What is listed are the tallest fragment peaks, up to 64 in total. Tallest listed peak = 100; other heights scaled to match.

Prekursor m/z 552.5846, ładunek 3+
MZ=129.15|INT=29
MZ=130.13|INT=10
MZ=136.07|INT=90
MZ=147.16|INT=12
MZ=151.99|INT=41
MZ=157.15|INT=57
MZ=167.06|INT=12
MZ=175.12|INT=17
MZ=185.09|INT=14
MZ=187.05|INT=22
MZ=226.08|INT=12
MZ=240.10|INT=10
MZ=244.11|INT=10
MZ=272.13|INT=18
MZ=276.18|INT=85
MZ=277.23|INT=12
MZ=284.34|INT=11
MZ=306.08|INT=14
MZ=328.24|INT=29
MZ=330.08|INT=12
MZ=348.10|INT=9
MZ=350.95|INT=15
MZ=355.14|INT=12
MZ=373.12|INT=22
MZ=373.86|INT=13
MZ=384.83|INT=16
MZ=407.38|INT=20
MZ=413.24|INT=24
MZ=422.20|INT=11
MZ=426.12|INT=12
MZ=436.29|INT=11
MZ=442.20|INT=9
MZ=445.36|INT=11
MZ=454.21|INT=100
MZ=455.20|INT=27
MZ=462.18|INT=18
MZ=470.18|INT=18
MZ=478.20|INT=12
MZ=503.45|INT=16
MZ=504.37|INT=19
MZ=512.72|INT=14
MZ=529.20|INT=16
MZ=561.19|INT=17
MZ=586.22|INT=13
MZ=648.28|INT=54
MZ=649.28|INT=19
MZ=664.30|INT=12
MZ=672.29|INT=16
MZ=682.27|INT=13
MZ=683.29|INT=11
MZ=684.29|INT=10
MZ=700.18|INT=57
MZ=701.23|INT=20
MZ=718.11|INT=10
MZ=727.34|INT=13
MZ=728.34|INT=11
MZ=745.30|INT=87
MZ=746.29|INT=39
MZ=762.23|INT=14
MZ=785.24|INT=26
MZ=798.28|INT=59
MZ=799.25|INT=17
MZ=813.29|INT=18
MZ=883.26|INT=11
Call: RSES(+79.97)SGNLPSVADTR
Probability: 60%
Not ruled out: RSESS(+79.97)GNLPSVADTR - 25%; RS(+79.97)ESSGNLPSVADTR - 10%
The site of the modification is ambiguous.
From protein: A-kinase anchor protein 1, mitochondrial (Akap1, O08715)
Residues: 100-114
Species: Mus musculus
Peak annotations (top candidate): [(175.12, "y1"), (276.18, "y2"), (462.18, "y4"), (561.19, "y5"), (648.28, "y6"), (745.30, "y7"), (244.11, "b2"), (798.28, "b7"), (157.15, "y1-H2O"), (226.08, "b2-H2O"), (355.14, "b3-H2O"), (442.20, "b4-H3PO4"), (529.20, "b5-H3PO4"), (586.22, "b6-H3PO4"), (700.18, "b7-H3PO4"), (407.38, "b8-H3PO4²⁺"), (373.12, "b3 or y7²⁺"), (649.28, "y6 iso1"), (701.23, "b7-H3PO4 iso1"), (746.29, "y7 iso1"), (799.25, "b7 iso1")]

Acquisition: Organism(s): Mus musculus. Conditions of this sample: material: endothelial cells; extract: phosphopeptide enrichment, TiO2. Note that the instrument was Orbitrap Fusion Lumos. Expect fragment mass errors of up to 0.5 m/z.